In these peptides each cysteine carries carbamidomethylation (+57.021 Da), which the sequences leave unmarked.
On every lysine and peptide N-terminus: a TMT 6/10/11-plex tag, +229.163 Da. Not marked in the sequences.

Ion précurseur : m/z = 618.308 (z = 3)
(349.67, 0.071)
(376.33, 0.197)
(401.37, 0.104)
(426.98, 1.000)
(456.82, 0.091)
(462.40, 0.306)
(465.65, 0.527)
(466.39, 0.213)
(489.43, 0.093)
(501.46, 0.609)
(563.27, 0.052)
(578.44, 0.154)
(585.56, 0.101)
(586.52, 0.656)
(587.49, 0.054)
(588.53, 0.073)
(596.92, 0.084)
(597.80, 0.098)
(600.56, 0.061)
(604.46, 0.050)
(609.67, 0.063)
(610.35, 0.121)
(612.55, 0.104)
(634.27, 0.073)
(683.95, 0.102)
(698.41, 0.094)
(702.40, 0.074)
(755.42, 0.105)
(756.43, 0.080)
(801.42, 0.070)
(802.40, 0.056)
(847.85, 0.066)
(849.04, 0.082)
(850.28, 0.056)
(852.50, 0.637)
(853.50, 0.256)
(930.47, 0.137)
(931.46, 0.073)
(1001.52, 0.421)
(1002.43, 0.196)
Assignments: 349.67 -> y6 2+ | 401.37 -> b5 2+ | 426.98 -> y8 2+ | 462.40 -> y9 2+ | 501.46 -> b7 2+ | 578.44 -> b9 2+ | 612.55 -> precursor-H2O 3+ | 698.41 -> y6 | 702.40 -> b4 | 755.42 -> y7 | 801.42 -> b5 | 852.50 -> y8 | 853.50 -> y8 isotope | 930.47 -> b6 | 931.46 -> b6 isotope | 1001.52 -> b7 | 1002.43 -> b7 isotope
Match: DLDEVEAPGPEEPAR - 0.90
Mods: only the fixed ones
Molecular formula: C76[13C]4H126N19[15N]O30
Theoretical neutral mass: 1851.9053 Da
Intensity explained: 59%
Bonds covered: 6 of 14
Protein: Actin remodeling regulator NHS (NHS, Q6T4R5)
Location: 45-59
Residues whose order the peaks leave open: D1-E4, P10-R15

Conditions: Species of origin: Homo sapiens. The sample: fraction: 2. Proteins were proteolysed with trypsin. Instrument: Orbitrap Fusion Lumos; fragmentation: CID. Fragments were measured at unit resolution, so match them within 0.5 m/z.